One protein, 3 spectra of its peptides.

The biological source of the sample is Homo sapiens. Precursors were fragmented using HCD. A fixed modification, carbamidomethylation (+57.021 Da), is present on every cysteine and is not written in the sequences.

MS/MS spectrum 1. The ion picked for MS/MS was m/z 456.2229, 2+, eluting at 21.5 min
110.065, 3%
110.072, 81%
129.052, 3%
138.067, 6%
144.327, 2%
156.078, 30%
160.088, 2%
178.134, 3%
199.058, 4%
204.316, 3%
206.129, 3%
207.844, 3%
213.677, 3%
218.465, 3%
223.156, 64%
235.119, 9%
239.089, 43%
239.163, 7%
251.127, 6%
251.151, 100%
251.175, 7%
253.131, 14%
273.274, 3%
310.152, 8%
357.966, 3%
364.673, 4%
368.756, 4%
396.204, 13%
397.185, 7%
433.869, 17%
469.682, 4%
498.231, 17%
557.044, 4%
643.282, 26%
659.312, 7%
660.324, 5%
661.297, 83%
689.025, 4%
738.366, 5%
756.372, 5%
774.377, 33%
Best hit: HLYTSGPH
Reliability: 99%
Assigned peaks: 110.07 = H immonium, 138.07 = y1-H2O, 156.08 = y1, 223.16 = a2, 235.12 = y2-H2O, 251.15 = b2, 253.13 = y2, 310.15 = y3, 396.20 = b3-H2O, 397.19 = y4, 498.23 = y5, 643.28 = y6-H2O, 659.31 = b6, 661.30 = y6, 738.37 = b7-H2O, 756.37 = b7, 774.38 = y7

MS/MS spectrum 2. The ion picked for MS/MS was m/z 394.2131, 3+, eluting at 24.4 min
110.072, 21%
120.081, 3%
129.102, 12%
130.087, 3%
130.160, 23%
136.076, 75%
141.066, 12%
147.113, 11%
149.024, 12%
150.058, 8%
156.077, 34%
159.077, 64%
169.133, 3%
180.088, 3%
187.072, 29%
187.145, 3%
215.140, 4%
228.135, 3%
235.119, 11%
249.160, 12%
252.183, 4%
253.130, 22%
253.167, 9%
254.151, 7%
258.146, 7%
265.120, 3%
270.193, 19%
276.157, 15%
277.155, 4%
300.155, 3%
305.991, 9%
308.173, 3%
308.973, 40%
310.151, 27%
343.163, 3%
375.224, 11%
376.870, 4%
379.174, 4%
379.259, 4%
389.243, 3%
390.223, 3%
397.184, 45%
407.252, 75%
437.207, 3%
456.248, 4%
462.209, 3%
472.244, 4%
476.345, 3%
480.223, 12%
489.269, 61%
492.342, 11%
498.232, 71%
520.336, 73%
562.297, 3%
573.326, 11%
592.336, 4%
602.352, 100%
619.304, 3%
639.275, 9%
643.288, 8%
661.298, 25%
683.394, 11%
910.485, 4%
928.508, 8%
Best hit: LRHLYTSGPH
Reliability: 99%
Assigned peaks: 110.07 = H immonium, 136.08 = Y immonium, 156.08 = y1, 235.12 = y2-H2O, 249.16 = internal LY-CO, 252.18 = b2-H2O, 253.13 = y2, 253.17 = b2-NH3, 265.12 = internal YT, 270.19 = b2, 277.16 = internal LY, 310.15 = y3, 343.16 = internal TSGP, 379.17 = y4-H2O, 379.26 = a3, 389.24 = b3-H2O, 390.22 = b3-NH3, 397.18 = y4, 407.25 = b3, 480.22 = y5-H2O, 492.34 = a4, 498.23 = y5, 520.34 = b4, 643.29 = y6-H2O, 661.30 = y6, 683.39 = b5, 910.49 = b8-H2O, 928.51 = b8

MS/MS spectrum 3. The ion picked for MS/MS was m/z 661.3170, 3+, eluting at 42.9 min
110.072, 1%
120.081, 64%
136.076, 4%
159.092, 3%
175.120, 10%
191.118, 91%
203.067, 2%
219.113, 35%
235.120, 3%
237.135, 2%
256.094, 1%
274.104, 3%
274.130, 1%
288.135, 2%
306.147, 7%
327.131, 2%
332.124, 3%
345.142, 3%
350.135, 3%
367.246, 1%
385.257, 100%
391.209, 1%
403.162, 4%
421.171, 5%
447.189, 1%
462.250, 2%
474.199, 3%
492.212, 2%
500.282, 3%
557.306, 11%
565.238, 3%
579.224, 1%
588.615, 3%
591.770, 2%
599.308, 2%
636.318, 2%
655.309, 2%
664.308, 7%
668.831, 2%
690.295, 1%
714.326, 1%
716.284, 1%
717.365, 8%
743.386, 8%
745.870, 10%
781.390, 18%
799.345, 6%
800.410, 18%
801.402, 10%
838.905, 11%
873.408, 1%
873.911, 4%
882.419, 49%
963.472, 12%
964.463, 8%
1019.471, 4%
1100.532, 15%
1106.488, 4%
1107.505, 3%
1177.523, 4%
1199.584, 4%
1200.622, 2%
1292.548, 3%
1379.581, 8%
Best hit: AFSDAGPHVHYGWGDPIR
Reliability: 99%
Assigned peaks: 110.07 = H immonium, 120.08 = F immonium, 136.08 = Y immonium, 159.09 = W immonium, 175.12 = y1, 191.12 = a2, 203.07 = internal SD, 219.11 = b2, 235.12 = internal PH, 237.14 = internal HV, 256.09 = internal SDA-H2O, 274.10 = internal SDA, 288.14 = b3-H2O, 306.15 = b3, 332.12 = internal FSD-H2O, 350.14 = internal FSD, 367.25 = y3-H2O, 385.26 = y3, 391.21 = internal GPHV, 403.16 = b4-H2O, 421.17 = b4, 474.20 = b5-H2O, 492.21 = b5, 500.28 = y4, 557.31 = y5, 588.62 = y16^3, 591.77 = b11^2, 655.31 = precursor-H2O^3, 668.83 = y11^2, 717.37 = y12^2, 743.39 = y6, 745.87 = y13^2, 781.39 = y14^2, 799.35 = b15^2, 800.41 = y7, 838.91 = y15^2, 873.41 = y16-H2O^2, 873.91 = y16-NH3^2, 882.42 = b9, 963.47 = y8, 1019.47 = b10, 1100.53 = y9, 1199.58 = y10

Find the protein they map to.
Fibroblast growth factor 19 (FGF19, O95750).

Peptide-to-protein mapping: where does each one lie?
AFSDAGPHVHYGWGDPIR (26-43), LRHLYTSGPH (44-53), HLYTSGPH (46-53).

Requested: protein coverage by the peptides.
They account for 28 of the protein's 216 residues (13%).